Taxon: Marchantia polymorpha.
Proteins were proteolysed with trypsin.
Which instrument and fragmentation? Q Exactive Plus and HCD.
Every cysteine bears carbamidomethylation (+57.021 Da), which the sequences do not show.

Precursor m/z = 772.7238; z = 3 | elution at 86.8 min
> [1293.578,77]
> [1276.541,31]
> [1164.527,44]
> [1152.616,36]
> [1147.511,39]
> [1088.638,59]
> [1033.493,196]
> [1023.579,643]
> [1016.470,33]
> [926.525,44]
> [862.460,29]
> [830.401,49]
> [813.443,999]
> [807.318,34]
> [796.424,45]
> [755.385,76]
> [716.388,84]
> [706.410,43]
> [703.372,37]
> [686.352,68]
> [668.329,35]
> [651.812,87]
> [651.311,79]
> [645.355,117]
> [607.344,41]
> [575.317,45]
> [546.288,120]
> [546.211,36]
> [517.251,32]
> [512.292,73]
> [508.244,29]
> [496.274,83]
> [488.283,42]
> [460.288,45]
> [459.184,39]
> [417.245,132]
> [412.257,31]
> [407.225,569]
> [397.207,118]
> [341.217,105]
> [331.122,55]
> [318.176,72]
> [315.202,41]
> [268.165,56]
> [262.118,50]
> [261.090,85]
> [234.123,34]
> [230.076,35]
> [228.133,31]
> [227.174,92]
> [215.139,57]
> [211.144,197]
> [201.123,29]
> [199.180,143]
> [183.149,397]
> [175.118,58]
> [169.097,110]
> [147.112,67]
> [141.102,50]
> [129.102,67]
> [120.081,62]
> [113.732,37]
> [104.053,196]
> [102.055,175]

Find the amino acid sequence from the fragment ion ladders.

Precursor m/z = 772.7238, charge = 3+, neutral mass = 2315.150 Da.

For the y series, read from the C-terminus and start from water plus a proton (19.018):
y1 147.112: +128.094 = K
y3 318.176: +171.064 = a mass that would fit G + N
y4 417.245: +99.069 = V
y5 546.288: +129.043 = E
y6 645.355: +99.067 = V
y7 716.388: +71.033 = A
y8 813.443: +97.055 = P
y9 926.525: +113.082 = L/I
y10 1023.579: +97.054 = P
y11 1152.616: +129.037 = E
Last y ion to whole peptide (MH+): 1163.54 = a gap that this step does not resolve

Take a proton (1.007) as the start and read the b series from the N-terminus:
b2 227.174: +226.167 = maybe L/I + L/I
b3 341.217: +114.043 = N
b4 488.283: +147.066 = F
b5 575.317: +87.034 = S
b 703.372: +128.055 = a mass that would fit Q, or A + G
b 1033.493: +330.121 = a gap that this step does not resolve
b 1164.527: +131.034 = M
b 1293.578: +129.051 = E

So far the sequence reads [226.167 Da]NFS[128.055 Da][330.121 Da]MEPLPAVEV[171.064 Da]K, with masses in place of the unread parts. Mass does not tell L from I, so L stands for either.

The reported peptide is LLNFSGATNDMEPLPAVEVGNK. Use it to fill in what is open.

Gap 226.167 -> LL (226.168)
Gap 128.055 -> GA (128.059)
Gap 330.121 -> TND (330.118)
Gap 171.064 -> GN (171.064)
Peptide mass: 2315.147 Da (calculated).

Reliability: 0.99
Matched peaks:
102.055 imm. E
104.053 imm. M
120.081 imm. F
129.102 y1-H2O
141.102 int PA-CO
147.112 y1
169.097 int PA
183.149 int PL-CO
199.180 a2
211.144 int PL
227.174 b2
228.133 int LN
230.076 int ND
234.123 int NF-CO
261.090 int ME
262.118 int NF
268.165 int PAV
318.176 y3
331.122 int TND
341.217 b3
397.207 int PAVE
407.225 y8++
417.245 y4
460.288 a4
488.283 b4
496.274 int PAVEV
512.292 y10++
546.288 y5
575.317 b5
607.344 int PLPAVE
645.355 y6
686.352 b7-NH3
703.372 b7
716.388 y7
796.424 y8-NH3
813.443 y8
926.525 y9
1016.470 b10-NH3
1023.579 y10
1033.493 b10
1147.511 b11-NH3
1152.616 y11
1164.527 b11
1276.541 b12-NH3
1293.578 b12